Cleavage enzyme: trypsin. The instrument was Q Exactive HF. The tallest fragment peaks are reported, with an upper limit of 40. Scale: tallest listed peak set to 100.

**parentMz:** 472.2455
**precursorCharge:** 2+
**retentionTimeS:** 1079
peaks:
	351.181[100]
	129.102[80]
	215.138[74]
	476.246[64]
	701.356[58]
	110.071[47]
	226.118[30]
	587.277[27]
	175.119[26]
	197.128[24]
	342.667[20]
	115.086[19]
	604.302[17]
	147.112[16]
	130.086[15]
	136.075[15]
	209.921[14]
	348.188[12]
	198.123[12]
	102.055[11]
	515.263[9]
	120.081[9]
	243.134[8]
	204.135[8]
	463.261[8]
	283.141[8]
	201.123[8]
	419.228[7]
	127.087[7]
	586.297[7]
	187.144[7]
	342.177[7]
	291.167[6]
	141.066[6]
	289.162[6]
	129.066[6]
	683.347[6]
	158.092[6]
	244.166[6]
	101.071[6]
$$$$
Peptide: ELPQGAGSGK
ID confidence: 0.99
Competing matches: none
PTMs: none
Calculated mass: 942.4771 Da
Share of listed intensity explained: 74%
Cleavages seen: 8 of 9
Precursor neutral mass: 942.476 Da
Fragment matches:
- 101.07: imm. Q
- 102.06: a1
- 129.07: internal GA
- 129.10: y1-18
- 130.09: y1-17
- 147.11: y1
- 198.12: internal PQ-28
- 204.14: y2
- 215.14: a2
- 226.12: internal PQ
- 243.13: b2
- 283.14: internal PQG
- 291.17: y3
- 342.18: y8-18^2+
- 342.67: y8-17^2+
- 348.19: y4
- 351.18: y8^2+
- 419.23: y5
- 476.25: y6
- 586.30: y7-18
- 587.28: y7-17
- 604.30: y7
- 683.35: y8-18
- 701.36: y8